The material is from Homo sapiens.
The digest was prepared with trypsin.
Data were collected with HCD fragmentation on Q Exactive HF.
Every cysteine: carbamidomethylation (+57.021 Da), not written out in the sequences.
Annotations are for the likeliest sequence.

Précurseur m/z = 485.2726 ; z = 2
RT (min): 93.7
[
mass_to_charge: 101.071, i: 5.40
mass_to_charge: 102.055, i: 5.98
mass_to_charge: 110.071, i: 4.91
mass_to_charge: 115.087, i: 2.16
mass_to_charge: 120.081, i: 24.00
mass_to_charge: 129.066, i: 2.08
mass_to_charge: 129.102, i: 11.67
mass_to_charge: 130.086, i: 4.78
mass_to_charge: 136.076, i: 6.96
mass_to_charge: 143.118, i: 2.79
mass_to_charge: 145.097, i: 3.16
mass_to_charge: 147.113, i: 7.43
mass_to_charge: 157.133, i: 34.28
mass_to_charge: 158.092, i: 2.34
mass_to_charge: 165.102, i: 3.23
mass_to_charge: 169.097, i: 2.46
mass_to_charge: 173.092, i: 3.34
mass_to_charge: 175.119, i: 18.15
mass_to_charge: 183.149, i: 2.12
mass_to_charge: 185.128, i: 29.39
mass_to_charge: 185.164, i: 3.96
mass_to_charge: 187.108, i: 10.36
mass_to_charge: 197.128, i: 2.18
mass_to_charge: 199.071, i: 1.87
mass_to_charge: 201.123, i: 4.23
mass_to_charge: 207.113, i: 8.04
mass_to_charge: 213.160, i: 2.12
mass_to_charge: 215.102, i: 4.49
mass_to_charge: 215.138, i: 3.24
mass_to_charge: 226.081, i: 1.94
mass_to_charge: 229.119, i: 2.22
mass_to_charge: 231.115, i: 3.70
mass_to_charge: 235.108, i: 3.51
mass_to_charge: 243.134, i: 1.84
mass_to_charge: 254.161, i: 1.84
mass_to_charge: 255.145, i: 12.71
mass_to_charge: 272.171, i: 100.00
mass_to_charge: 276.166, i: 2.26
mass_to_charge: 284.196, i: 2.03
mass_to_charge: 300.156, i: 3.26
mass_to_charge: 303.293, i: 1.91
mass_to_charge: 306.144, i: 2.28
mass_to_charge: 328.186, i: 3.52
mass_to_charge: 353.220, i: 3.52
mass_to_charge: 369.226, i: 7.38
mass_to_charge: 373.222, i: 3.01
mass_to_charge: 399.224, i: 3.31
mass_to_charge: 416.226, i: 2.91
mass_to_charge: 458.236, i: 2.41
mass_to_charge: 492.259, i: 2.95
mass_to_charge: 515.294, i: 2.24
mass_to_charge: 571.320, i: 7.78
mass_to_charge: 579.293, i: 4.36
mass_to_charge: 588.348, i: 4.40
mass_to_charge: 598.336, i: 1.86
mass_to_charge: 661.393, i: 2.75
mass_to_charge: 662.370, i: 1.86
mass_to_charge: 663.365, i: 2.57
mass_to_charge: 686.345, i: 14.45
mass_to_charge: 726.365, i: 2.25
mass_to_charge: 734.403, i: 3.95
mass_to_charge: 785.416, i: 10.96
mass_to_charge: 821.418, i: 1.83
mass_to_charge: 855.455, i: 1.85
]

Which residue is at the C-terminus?
Arginine, written R.

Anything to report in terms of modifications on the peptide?
No, none to report.

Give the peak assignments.
175.119 (y1 +R), 272.171 (y2 +P), 458.236 (y4 +AD), 571.320 (y5 +L), 686.345 (y6 +D), 785.416 (y7 +V), 185.128 (b2 +AL), 284.196 (b3 +V), 399.224 (b4 +D), 158.092 (y1-17), 254.161 (y2-18), 255.145 (y2-17), 157.133 (a2), 185.164 (internal LV-28), 187.108 (internal VD-28), 201.123 (internal DL-28), 213.160 (internal LV), 215.102 (internal VD), 229.119 (internal DL), 300.156 (internal DLA), 328.186 (internal LVD)

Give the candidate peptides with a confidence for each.
ALVDLADPR [99%]

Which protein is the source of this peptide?
Neuroendocrine convertase 1 (PCSK1, P29120), residues 448 to 456.